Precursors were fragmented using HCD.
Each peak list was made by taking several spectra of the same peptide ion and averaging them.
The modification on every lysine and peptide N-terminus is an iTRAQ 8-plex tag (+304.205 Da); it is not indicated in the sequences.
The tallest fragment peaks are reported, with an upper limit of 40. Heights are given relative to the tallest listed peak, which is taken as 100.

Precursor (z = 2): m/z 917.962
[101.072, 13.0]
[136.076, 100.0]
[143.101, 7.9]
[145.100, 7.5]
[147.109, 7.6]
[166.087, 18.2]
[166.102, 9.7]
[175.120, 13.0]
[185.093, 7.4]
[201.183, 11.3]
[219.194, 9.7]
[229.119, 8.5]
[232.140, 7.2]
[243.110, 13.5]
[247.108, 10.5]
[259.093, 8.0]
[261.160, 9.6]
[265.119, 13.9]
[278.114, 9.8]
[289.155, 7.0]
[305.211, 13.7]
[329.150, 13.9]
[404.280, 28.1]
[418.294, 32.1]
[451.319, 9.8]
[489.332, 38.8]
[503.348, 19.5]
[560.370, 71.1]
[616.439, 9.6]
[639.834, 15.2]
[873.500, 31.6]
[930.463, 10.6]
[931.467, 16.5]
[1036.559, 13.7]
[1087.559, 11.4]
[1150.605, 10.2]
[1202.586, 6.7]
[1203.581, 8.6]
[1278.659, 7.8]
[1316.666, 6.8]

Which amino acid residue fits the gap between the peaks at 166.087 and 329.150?
The residue matching the gap of 163.063 is tyrosine (Y), residue mass 163.063.

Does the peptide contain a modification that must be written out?
Nope.

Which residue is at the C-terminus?
That is phenylalanine (F).

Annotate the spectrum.
mz,ion
166.09,y1
329.15,y2
418.29,b1
489.33,b2
560.37,b3
873.50,b6
1036.56,b7
1150.61,b8
1278.66,b9
185.09,int(PS)
229.12,int(VE)
243.11,int(NQ)
278.11,int(YN)
101.07,Imm-Q
136.08,Imm-Y
305.21,cleaved tag

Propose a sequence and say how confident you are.
LAAPSEYNQVEYF
Reliability: 0.99

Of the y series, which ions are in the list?
y1 and y2.